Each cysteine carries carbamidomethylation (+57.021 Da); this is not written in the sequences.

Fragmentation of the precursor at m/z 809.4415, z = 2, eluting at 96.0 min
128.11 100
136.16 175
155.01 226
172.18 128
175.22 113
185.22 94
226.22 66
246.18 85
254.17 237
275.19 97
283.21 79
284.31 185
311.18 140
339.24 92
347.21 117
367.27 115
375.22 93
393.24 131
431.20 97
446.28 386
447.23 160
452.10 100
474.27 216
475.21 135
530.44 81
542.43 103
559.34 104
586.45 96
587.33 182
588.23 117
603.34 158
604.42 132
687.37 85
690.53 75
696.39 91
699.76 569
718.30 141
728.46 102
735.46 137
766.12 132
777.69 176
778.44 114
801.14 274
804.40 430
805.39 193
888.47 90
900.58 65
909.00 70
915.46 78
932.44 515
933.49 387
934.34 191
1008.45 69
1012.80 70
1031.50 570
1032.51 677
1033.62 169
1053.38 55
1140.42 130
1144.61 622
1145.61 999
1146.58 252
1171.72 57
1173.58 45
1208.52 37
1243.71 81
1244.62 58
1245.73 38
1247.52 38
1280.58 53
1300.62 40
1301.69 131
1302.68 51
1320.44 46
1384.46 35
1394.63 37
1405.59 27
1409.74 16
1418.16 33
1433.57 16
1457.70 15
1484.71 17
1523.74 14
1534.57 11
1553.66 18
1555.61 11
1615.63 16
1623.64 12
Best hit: YGPGVLVQSNPIFAR
Posterior probability: 99%
Mods: none
Elemental formula: C75H116N20O20
Precursor error: +0.6 ppm
Share of listed intensity explained: 41%
Backbone bonds with an ion: 11 of 14
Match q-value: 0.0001
Source protein: Titin isoform X1 (ttn.1, A0AC58GHJ4)
Protein's organism: Danio rerio
Precursor neutral mass: 1616.868 Da
Order not shown by the fragments: Y1-G2, S9-N10, P11-I12
Assigned peaks:
  175.22 y1
  246.18 y2
  393.24 y3
  603.34 y5
  804.40 y7
  932.44 y8
  1031.50 y9
  1144.61 y10
  1243.71 y11
  1300.62 y12
  699.76 y13²⁺
  474.27 b5
  587.33 b6
  915.46 y8-NH3
  690.53 y13-H2O²⁺
  1208.52 b12-NH3
  347.21 a4
  446.28 a5
  559.34 a6
  375.22 b4 or y3-H2O
  805.39 y7 iso1
  933.49 y8 iso1
  1244.62 y11 iso1

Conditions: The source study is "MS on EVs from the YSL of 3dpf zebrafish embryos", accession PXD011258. The sample originates from Danio rerio. The sample: material: extracellular vesicles. The proteins were cleaved with trypsin. Setup: LTQ Orbitrap, HCD. Low-resolution MS/MS; allow 0.5 m/z on fragment masses.